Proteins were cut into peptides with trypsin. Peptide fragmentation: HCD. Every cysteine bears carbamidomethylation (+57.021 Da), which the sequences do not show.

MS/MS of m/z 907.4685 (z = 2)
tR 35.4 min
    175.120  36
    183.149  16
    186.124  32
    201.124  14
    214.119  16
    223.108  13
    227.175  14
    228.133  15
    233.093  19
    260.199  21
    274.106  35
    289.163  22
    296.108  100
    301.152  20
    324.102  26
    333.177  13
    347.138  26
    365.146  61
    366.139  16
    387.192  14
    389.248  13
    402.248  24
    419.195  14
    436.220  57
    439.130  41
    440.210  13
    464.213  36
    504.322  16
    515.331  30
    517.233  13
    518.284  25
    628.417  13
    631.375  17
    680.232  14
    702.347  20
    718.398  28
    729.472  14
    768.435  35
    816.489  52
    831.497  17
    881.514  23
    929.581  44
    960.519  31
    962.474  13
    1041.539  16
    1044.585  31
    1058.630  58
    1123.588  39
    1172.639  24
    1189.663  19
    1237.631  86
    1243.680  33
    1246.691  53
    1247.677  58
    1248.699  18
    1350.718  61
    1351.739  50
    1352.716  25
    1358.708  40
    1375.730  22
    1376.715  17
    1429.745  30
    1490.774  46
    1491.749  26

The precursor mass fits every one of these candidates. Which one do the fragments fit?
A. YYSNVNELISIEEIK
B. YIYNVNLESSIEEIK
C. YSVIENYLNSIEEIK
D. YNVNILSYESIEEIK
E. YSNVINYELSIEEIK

E, namely YSNVINYELSIEEIK.

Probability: 0.99
Interpreted peaks: 260.199 y2+, 518.284 y4+, 631.375 y5+, 718.398 y6+, 831.497 y7+, 960.519 y8+, 1123.588 y9+, 1237.631 y10+, 1350.718 y11+, 365.146 b3+, 464.213 b4+, 233.093 b2-H2O+, 347.138 b3-H2O+, 223.108 a2+, 436.220 a4+, 301.152 SNV internal